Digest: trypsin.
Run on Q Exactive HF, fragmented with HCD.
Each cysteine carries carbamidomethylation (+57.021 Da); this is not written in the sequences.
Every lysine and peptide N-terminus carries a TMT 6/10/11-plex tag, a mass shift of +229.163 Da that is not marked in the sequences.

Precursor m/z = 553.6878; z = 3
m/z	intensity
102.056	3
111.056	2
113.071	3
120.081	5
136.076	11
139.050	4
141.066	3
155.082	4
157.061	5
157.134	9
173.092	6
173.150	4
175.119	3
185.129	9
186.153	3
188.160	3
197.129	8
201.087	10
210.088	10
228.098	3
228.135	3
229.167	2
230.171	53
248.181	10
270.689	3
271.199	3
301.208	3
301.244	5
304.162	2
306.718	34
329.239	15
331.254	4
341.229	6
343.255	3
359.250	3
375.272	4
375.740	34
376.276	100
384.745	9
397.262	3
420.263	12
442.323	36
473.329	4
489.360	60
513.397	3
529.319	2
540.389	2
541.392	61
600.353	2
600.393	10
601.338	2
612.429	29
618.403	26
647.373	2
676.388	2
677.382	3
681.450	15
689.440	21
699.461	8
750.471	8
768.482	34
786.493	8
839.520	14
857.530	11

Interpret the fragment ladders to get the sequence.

The 3+ precursor at m/z 553.6878 corresponds to a neutral mass of 1658.042 Da.

y-ion ladder, read starting at the C-terminus, from H2O plus a proton (19.018):
y1 376.276: +357.258 = K(+229.16)
y2 489.360: +113.084 = L/I
y3 618.403: +129.043 = E
y4 689.440: +71.037 = A
Subtract the last y ion from the whole peptide (MH+): 969.61 = residues not identified by this step

b ladder, read from the N-terminal end, beginning with a proton (1.007):
b1 329.239: +328.232 = V with the terminal +229.16
b2 442.323: +113.084 = L/I
b3 541.392: +99.069 = V
b4 612.429: +71.037 = A
b5 699.461: +87.032 = S
b6 786.493: +87.032 = S
b7 857.530: +71.037 = A

Given the precursor mass, the b ion at 857.530 and the y ion at 689.440 break bonds that are 113.09 apart: L/I

Spectrum assigned to VLVASSALAEIK (calc. 1658.038 Da). These steps cannot tell L from I.

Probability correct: 99%
What each peak is: 376.276 y1; 489.360 y2; 618.403 y3; 689.440 y4; 329.239 b1; 442.323 b2; 541.392 b3; 612.429 b4; 699.461 b5; 786.493 b6; 857.530 b7; 359.250 y1-NH3; 600.393 y3-H2O; 681.450 b5-H2O; 768.482 b6-H2O; 839.520 b7-H2O; 301.244 a1; 513.397 a3; 157.134 internal AL-CO; 173.092 internal AE-CO; 185.129 internal AL; 201.087 internal AE; 102.056 immonium E; 230.171 whole tag